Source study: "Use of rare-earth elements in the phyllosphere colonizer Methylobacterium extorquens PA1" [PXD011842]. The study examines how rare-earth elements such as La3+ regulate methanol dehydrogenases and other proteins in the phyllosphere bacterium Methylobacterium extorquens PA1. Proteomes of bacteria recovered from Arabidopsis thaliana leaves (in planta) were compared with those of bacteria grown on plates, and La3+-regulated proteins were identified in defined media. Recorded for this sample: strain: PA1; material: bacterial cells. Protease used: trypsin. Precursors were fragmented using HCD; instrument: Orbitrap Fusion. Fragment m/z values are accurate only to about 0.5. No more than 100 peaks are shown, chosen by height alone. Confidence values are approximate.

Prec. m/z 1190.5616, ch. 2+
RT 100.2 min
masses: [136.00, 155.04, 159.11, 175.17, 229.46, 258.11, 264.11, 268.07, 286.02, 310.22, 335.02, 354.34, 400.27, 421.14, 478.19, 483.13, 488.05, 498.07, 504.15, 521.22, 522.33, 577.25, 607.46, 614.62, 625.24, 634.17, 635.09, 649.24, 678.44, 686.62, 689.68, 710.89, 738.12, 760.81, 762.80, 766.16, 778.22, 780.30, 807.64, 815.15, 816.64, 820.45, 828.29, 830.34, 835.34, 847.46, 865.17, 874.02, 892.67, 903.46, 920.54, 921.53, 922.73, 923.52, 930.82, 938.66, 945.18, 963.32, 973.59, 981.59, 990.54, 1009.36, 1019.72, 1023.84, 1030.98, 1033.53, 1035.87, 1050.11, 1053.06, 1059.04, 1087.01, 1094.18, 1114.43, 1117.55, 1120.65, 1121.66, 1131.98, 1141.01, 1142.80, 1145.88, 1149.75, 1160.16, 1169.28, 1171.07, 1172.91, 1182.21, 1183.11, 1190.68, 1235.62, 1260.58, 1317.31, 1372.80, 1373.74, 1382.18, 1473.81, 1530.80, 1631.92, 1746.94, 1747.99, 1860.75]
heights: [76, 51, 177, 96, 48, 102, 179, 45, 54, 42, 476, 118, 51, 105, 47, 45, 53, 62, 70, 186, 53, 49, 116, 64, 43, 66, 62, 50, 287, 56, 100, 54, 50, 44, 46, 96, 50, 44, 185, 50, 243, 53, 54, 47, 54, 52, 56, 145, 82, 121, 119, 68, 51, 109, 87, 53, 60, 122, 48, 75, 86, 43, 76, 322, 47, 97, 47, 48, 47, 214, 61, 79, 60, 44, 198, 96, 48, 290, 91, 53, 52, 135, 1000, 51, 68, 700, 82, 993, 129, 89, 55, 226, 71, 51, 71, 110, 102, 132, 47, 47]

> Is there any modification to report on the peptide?
Yes, this peptide carries carbamylation on the N-terminus.

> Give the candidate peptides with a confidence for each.
* (carb)-GYAWLDTGTHDSLLEAGEFVR, probable, 90%

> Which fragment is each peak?
136.00 (imm. Y), 159.11 (imm. W), 175.17 (y1), 264.11 (b2), 335.02 (b3), 421.14 (y3), 521.22 (b4), 522.33 (b4 isotope), 607.46 (y5), 678.44 (y6), 766.16 (y14^2+), 807.64 (y15-18^2+ or y7), 816.64 (y15^2+), 874.02 (y16^2+), 903.46 (y8-17), 920.54 (y8), 921.53 (y8 isotope), 930.82 (y17^2+), 990.54 (b9-18), 1023.84 (y18^2+), 1033.53 (y9), 1059.04 (y19^2+), 1117.55 (a10), 1120.65 (y10), 1121.66 (y10 isotope), 1141.01 (y20^2+), 1235.62 (y11), 1260.58 (b11), 1372.80 (y12), 1373.74 (y12 isotope), 1473.81 (y13), 1530.80 (y14), 1631.92 (y15), 1746.94 (y16), 1747.99 (y16 isotope)

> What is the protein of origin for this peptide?
Glucose-1-phosphate thymidylyltransferase (rfbA, A0AAX3WPQ6), residues 218 to 238 (shared; other genes: 1).

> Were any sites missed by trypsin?
No, none.

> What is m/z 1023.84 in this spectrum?
At m/z 1023.84: y18^2+, corresponding to the last 18 residues (WLDTGTHDSLLEAGEFVR), charge 2+.

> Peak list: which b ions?
b2, b3, b4 and b11.